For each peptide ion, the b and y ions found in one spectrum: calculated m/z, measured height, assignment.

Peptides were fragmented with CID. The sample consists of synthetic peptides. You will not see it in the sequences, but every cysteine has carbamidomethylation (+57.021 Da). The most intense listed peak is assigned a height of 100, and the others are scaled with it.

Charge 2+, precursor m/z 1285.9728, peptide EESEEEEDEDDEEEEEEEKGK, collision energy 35
461.272;12 [y4] 475.167;5 [b4] 590.314;21 [y5] 604.210;12 [b5] 618.267;7 [y10 2+] 719.357;31 [y6]
733.252;15 [b6] 848.400;45 [y7] 855.329;4 [y14 2+] 862.295;17 [b7] 919.850;9 [y15 2+] 977.322;66 [b8]
984.372;24 [y16 2+] 1048.893;38 [y17 2+] 1106.485;46 [y9] 1113.414;9 [y18 2+] 1156.930;89 [y19 2+] 1212.920;6 [b20 2+]
1221.391;37 [b10] 1235.527;98 [y10] 1336.418;21 [b11] 1350.554;91 [y11] 1465.461;65 [b12] 1594.503;100 [b13]
1709.651;66 [y14] 1723.546;9 [b14] 1838.693;28 [y15] 1852.589;7 [b15] 1967.736;15 [y16] 1981.631;5 [b16]

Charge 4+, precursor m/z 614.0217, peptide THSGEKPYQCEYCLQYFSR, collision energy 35
239.114;1 [b2] 246.457;2 [b7 3+] 256.609;4 [b5 2+] 262.151;5 [y2] 286.645;5 [y4 2+] 343.498;2 [b9 3+]
350.674;5 [y5 2+] 369.182;2 [b7 2+] 396.842;2 [b10 3+] 407.216;7 [y6 2+] 409.219;34 [y3] 439.856;5 [b11 3+]
450.714;1 [b8 2+] 487.232;3 [y7 2+] 494.210;12 [b12 3+] 512.210;1 [b5] 514.743;3 [b9 2+] 547.554;28 [b13 3+]
572.283;74 [y4] 585.248;17 [b14 3+] 594.759;9 [b10 2+] 627.935;10 [b15 3+] 659.280;13 [b11 2+] 682.289;38 [b16 3+]
690.973;1 [y15 3+] 700.341;40 [y5] 731.312;3 [b17 3+] 738.991;3 [y17 3+] 740.812;39 [b12 2+] 760.323;2 [b18 3+]
777.329;2 [y11 2+] 784.677;1 [y18 3+] 813.425;12 [y6] 820.827;100 [b13 2+] 877.369;24 [b14 2+] 941.398;34 [b15 2+]
973.456;2 [y7] 1022.930;3 [b16 2+]

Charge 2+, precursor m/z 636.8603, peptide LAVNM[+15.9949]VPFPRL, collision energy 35
185.128;1 [b2] 284.197;2 [b3] 288.203;4 [y2] 385.256;38 [y3] 398.240;2 [b4] 495.266;10 [y8 2+]
532.324;11 [y4] 545.275;47 [b5] 571.313;49 [b10 2+] 580.318;27 [y10 2+] 629.377;100 [y5] 644.344;6 [b6]
728.445;20 [y6] 741.396;5 [b7] 875.481;10 [y7] 888.465;25 [b8] 985.518;4 [b9] 989.524;22 [y8]
1088.592;8 [y9] 1141.619;2 [b10]

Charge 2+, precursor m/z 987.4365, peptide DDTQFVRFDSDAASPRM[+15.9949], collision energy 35
419.207;3 [y3] 425.690;2 [y8 2+] 483.203;2 [y9 2+] 506.239;2 [y4] 577.276;2 [y5] 607.236;1 [b5]
648.313;39 [y6] 757.856;2 [y13 2+] 821.886;10 [y14 2+] 850.372;32 [y8] 862.405;5 [b7] 872.410;100 [y15 2+]
904.914;21 [b16 2+] 929.923;53 [y16 2+] 965.399;5 [y9] 1009.474;4 [b8] 1112.468;3 [y10] 1124.501;51 [b9]
1211.533;4 [b10] 1326.560;63 [b11] 1468.634;4 [b13] 1555.666;6 [b14]

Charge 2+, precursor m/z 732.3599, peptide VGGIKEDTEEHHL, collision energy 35
214.119;2 [b3] 269.161;9 [y2] 327.203;2 [b4] 406.220;4 [y3] 455.298;2 [b5] 535.262;3 [y4]
569.262;6 [y9 2+] 584.340;4 [b6] 598.283;10 [b11 2+] 625.804;3 [y10 2+] 654.315;28 [y11 2+] 664.305;2 [y5]
666.813;100 [b12 2+] 682.826;10 [y12 2+] 699.367;8 [b7] 765.353;7 [y6] 800.415;2 [b8] 880.380;8 [y7]
929.457;9 [b9] 1009.422;10 [y8] 1058.500;9 [b10] 1137.517;7 [y9] 1195.559;20 [b11] 1332.618;2 [b12]

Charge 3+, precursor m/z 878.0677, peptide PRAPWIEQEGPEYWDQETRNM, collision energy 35
254.161;2 [b2] 264.101;4 [y2] 325.198;6 [b3] 420.202;19 [y3] 422.251;6 [b4] 425.732;4 [b7 2+]
447.193;2 [y7 2+] 489.761;19 [b8 2+] 521.250;41 [y4] 540.232;9 [y8 2+] 554.283;26 [b9 2+] 582.793;22 [b10 2+]
608.330;24 [b5] 621.764;11 [y9 2+] 631.320;11 [b11 2+] 650.293;43 [y5] 686.285;11 [y10 2+] 695.841;50 [b12 2+]
721.414;56 [b6] 734.812;30 [y11 2+] 763.322;65 [y12 2+] 777.373;83 [b13 2+] 778.351;83 [y6] 827.844;7 [y13 2+]
850.457;67 [b7] 891.873;4 [y14 2+] 893.378;70 [y7] 927.926;81 [b15 2+] 956.394;13 [y15 2+] 978.516;22 [b8]
991.955;15 [b16 2+] 1012.936;11 [y16 2+] 1056.477;50 [b17 2+] 1079.458;83 [y8] 1105.976;4 [y17 2+] 1107.000;13 [b18 2+]
1107.558;67 [b9] 1154.502;17 [y18 2+] 1164.580;43 [b10] 1185.051;100 [b19 2+] 1190.021;15 [y19 2+] 1242.072;11 [b20 2+]
1242.521;100 [y9] 1268.072;15 [y20 2+] 1371.563;4 [y10] 1390.675;9 [b12] 1468.616;13 [y11] 1525.638;19 [y12]
1553.738;6 [b13] 1654.680;4 [y13]

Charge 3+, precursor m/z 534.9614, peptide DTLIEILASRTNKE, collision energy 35
217.082;6 [b2] 324.177;1 [y5 2+] 330.166;5 [b3] 367.693;4 [y6 2+] 403.212;12 [y7 2+] 443.250;6 [b4]
459.754;5 [y8 2+] 491.246;7 [y4] 516.296;14 [y9 2+] 572.293;4 [b5] 580.817;36 [y10 2+] 637.359;54 [y11 2+]
664.364;1 [b12 2+] 685.377;3 [b6] 693.901;100 [y12 2+] 728.412;3 [b13 2+] 798.461;2 [b7]

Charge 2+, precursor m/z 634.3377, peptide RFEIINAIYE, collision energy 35
311.124;63 [y2] 422.737;7 [b7 2+] 424.208;6 [y3] 433.219;1 [b3] 479.279;25 [b8 2+] 495.245;3 [y4]
546.303;18 [b4] 560.811;73 [b9 2+] 609.288;7 [y5] 659.388;8 [b5] 722.372;3 [y6] 773.430;5 [b6]
844.468;13 [b7] 957.552;100 [b8] 1120.615;14 [b9]

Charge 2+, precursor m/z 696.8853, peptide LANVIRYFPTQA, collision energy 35
218.114;2 [y2] 299.171;2 [b3] 319.161;2 [y3] 398.240;7 [b4] 416.214;56 [y4] 511.324;2 [b5]
537.808;2 [b9 2+] 563.282;10 [y5] 588.332;3 [b10 2+] 604.825;5 [y10 2+] 640.343;1 [y11 2+] 652.362;31 [b11 2+]
667.425;7 [b6] 726.346;3 [y6] 830.488;12 [b7] 882.447;8 [y7] 977.557;100 [b8] 995.531;9 [y8]
1074.609;1 [b9] 1094.599;1 [y9] 1175.657;7 [b10]

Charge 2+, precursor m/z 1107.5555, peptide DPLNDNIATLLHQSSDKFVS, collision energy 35
440.214;3 [b4] 480.282;3 [y4] 555.241;4 [b5] 669.284;2 [b6] 682.341;1 [y6] 769.373;3 [y7]
782.368;7 [b7] 810.405;1 [b15 2+] 830.439;3 [y15 2+] 853.405;4 [b8] 867.918;2 [b16 2+] 887.952;1 [y16 2+]
897.431;2 [y8] 931.966;3 [b17 2+] 944.974;9 [y17 2+] 954.453;3 [b9] 1001.516;7 [y18 2+] 1005.500;22 [b18 2+]
1034.490;15 [y9] 1050.042;100 [y19 2+] 1055.034;58 [b19 2+] 1067.537;4 [b10] 1147.574;9 [y10] 1180.621;5 [b11]
1260.658;5 [y11] 1317.680;6 [b12] 1361.706;8 [y12] 1432.743;13 [y13] 1445.738;5 [b13] 1532.770;3 [b14]
1545.827;2 [y14] 1619.802;3 [b15] 1659.870;5 [y15] 1734.829;4 [b16] 1774.897;1 [y16] 1888.940;1 [y17]

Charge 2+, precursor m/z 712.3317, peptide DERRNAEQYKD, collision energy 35
500.234;1 [b8 2+] 553.262;2 [y4] 581.765;5 [b9 2+] 590.297;16 [y9 2+] 645.813;100 [b10 2+] 654.818;80 [y10 2+]
682.304;3 [y5] 753.341;2 [y6] 867.384;1 [y7] 871.402;3 [b7]